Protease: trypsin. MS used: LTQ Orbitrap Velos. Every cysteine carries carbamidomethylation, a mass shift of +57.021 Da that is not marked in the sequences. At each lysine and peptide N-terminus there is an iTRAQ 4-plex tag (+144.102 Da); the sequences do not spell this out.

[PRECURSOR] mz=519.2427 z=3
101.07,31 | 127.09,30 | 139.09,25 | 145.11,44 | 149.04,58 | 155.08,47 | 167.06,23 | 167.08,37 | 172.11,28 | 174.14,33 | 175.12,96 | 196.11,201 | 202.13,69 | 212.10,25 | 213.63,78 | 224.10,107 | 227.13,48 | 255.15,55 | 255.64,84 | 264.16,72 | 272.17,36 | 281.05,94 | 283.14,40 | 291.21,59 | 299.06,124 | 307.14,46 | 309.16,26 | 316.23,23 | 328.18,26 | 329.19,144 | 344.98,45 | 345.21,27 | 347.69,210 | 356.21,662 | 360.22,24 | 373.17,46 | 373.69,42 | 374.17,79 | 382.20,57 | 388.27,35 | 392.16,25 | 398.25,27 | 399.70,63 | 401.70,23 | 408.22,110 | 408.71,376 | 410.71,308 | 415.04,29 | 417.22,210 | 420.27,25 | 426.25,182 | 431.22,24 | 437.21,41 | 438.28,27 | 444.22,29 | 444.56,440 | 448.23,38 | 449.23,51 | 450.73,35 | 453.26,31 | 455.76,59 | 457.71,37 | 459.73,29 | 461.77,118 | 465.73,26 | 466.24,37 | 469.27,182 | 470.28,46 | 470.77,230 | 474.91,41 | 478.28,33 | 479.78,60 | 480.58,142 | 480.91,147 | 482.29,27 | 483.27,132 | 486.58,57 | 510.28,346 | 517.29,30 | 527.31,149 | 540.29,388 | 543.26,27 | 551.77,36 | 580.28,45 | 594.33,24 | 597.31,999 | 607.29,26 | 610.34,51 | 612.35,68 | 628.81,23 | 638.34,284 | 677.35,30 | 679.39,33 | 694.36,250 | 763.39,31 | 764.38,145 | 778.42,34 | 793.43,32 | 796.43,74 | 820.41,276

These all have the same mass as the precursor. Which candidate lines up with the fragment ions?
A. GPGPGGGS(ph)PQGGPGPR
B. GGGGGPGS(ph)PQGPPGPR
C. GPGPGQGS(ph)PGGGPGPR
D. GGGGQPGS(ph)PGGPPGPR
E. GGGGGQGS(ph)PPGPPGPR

Select C (GPGPGQGS(ph)PGGGPGPR). b and y ions matched to peaks: 11 for A, 6 for B, 15 for C, 6 for D and 6 for E.

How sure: 0.99
Annotation: 101.07 -> imm. Q; 127.09 -> int PG-CO; 145.11 -> tag ion; 155.08 -> int PG; 174.14 -> a(1); 175.12 -> y(1); 202.13 -> b(1); 212.10 -> int GPG; 213.63 -> y(4)++; 255.15 -> y(2)-NH3; 272.17 -> y(2); 283.14 -> int PGQ; 309.16 -> int PGPG; 329.19 -> y(3); 347.69 -> y(8)++; 356.21 -> b(3); 382.20 -> y(9)-H3PO4++; 410.71 -> y(10)-H3PO4++; 426.25 -> y(4); 437.21 -> int PGPGQ; 453.26 -> b(4); 466.24 -> y(5)-NH3; 482.29 -> a(5); 483.27 -> y(5); 486.58 -> precursor-H3PO4+++; 510.28 -> b(5); 540.29 -> y(6); 551.77 -> y(13)-H3PO4++; 580.28 -> y(7)-NH3; 597.31 -> y(7); 610.34 -> a(6); 628.81 -> y(15)-H3PO4++; 638.34 -> b(6); 677.35 -> b(7)-H2O; 694.36 -> y(8); 763.39 -> y(9)-H3PO4; 764.38 -> b(8)-H3PO4; 820.41 -> y(10)-H3PO4